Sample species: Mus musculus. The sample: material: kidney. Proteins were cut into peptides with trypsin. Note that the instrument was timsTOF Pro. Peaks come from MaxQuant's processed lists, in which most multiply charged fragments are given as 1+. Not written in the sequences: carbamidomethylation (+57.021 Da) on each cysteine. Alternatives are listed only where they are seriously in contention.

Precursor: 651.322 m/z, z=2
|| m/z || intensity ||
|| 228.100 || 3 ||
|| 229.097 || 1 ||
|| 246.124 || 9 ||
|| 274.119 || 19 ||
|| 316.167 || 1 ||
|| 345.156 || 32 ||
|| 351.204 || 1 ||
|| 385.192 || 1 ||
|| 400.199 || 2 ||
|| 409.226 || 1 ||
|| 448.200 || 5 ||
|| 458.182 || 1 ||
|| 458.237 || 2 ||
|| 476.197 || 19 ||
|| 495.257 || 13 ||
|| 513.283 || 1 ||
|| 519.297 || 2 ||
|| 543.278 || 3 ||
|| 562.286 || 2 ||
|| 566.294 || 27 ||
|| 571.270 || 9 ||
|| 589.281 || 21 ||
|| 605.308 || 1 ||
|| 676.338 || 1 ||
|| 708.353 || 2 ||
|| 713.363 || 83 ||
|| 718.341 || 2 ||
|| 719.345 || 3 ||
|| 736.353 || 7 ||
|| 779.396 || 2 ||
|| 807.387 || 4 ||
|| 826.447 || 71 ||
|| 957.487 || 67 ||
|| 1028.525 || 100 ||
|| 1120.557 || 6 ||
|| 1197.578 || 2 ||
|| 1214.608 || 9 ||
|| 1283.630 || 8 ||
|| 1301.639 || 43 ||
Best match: SWAMLFASGGFK (0.99)
Mods: none; Molecular formula: C62H88N14O15S; Calculated monoisotopic mass: 1300.6274 Da; Cleavages seen: 8 of 11; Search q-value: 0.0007; Taxon: Mus musculus
Explained peaks:
* 246.124 = a2+
* 274.119 = b2+
* 316.167 = AML internal
* 345.156 = b3+
* 351.204 = y3+
* 448.200 = a4+
* 458.182 = b4-H2O+
* 476.197 = b4+
* 495.257 = y5+
* 566.294 = y6+
* 571.270 = b5-H2O+
* 589.281 = b5+
* 708.353 = a6+
* 713.363 = y7+
* 718.341 = b6-H2O+
* 736.353 = b6+
* 779.396 = a7+
* 807.387 = b7+
* 826.447 = y8+
* 957.487 = y9+
* 1028.525 = y10+
* 1197.578 = y11-NH3+
* 1214.608 = y11+
* 1301.639 = parent+